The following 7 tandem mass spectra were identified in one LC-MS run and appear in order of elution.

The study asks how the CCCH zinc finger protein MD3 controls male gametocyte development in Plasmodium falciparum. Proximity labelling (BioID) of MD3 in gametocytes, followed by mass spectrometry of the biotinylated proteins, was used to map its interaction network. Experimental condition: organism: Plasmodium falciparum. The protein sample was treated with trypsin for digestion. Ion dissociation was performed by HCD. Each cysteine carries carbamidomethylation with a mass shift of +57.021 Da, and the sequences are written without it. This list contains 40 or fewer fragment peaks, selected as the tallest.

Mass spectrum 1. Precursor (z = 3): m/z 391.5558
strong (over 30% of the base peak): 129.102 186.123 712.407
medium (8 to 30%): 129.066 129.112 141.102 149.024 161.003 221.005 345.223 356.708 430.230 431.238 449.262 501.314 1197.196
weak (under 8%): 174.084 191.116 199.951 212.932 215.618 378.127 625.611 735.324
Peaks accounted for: 345.223 (y3); 501.314 (y5); 712.407 (y7); 356.708 (y7^2); 449.262 (y9^2); 129.066 (b2); 129.112 (imm(R))
Candidate: GAFGKPNGVVAR
Certainty: 0.90
Formula: C52H85N17O14 | Calculated monoisotopic mass: 1171.6462 Da | Mass error: -0.5 ppm | Explained intensity: 37%

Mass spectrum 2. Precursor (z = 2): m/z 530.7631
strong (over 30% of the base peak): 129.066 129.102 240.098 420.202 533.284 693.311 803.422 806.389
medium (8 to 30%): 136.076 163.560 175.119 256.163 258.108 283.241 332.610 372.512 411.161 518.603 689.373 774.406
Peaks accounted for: 175.119 (y1); 420.202 (y3); 533.284 (y4); 689.373 (y6); 803.422 (y7); 258.108 (b2); 240.098 (b2-H2O); 411.161 (b4-H2O)
Candidate: EQNGVLMNR
Certainty: 0.99
Formula: C42H73N15O15S | Calculated monoisotopic mass: 1059.5131 Da | Mass error: -1.4 ppm | Explained intensity: 48%

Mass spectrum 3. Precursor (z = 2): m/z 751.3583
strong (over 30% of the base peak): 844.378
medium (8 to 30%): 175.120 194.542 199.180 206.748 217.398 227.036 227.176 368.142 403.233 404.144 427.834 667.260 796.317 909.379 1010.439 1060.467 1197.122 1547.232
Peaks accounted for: 175.120 (y1); 403.233 (y3); 844.378 (y7); 1060.467 (y9); 227.176 (b2); 199.180 (a2)
Candidate: ILTNTDPNDDVER
Certainty: 0.90
Formula: C61H100N18O26 | Calculated monoisotopic mass: 1500.7056 Da | Mass error: -2.4 ppm | Explained intensity: 52%

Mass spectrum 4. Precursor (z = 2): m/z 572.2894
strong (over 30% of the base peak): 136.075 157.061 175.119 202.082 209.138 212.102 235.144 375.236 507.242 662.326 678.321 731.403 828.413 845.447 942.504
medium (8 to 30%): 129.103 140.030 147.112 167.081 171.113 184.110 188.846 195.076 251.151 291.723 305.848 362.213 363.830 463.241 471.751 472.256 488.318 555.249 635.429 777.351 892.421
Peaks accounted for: 175.119 (y1); 375.236 (y3); 488.318 (y4); 731.403 (y6); 845.447 (y7); 942.504 (y8); 471.751 (y8^2); 202.082 (b2); 828.413 (y7-NH3); 463.241 (y8-NH3^2)
Candidate: SNPNNEISLR
Certainty: 0.99
Formula: C46H78N16O18 | Calculated monoisotopic mass: 1142.5680 Da | Mass error: -3.3 ppm | Explained intensity: 36%

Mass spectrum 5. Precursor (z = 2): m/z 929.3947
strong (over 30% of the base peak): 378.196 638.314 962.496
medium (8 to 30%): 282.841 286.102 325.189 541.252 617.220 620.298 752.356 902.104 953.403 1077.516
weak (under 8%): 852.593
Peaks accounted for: 378.196 (y4); 541.252 (y5); 638.314 (y6); 752.356 (y7); 962.496 (y9); 1077.516 (y10); 620.298 (y6-H2O); 286.102 (b3-H2O)
Candidate: DTSTNDM(ox)DPLNPYGSSK
Certainty: 0.90
Formula: C75H116N20O33S | Calculated monoisotopic mass: 1856.7734 Da | Mass error: +0.8 ppm | Explained intensity: 83%

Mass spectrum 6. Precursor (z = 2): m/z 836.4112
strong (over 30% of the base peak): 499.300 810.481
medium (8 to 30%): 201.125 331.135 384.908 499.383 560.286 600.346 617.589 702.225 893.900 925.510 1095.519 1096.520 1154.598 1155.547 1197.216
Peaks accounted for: 499.300 (y4); 600.346 (y5); 810.481 (y7); 925.510 (y8); 201.125 (a2)
Candidate: EVTSTNDDPLTPLNR
Certainty: 0.90
Formula: C69H114N20O28 | Calculated monoisotopic mass: 1670.8111 Da | Mass error: -2.0 ppm | Explained intensity: 49%

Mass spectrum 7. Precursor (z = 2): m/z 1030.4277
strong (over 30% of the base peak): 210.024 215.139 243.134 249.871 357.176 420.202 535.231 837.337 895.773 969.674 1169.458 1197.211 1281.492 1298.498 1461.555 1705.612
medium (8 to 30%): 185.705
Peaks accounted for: 420.202 (y3); 535.231 (y4); 837.337 (y7); 1169.458 (y10); 1298.498 (y11); 1461.555 (y12); 243.134 (b2); 215.139 (a2); 357.176 (LNE internal)
Candidate: EILNEYESNMGNMDNMR
Certainty: 0.90
Formula: C82H130N24O32S3 | Calculated monoisotopic mass: 2058.8445 Da | Mass error: -1.8 ppm | Explained intensity: 67%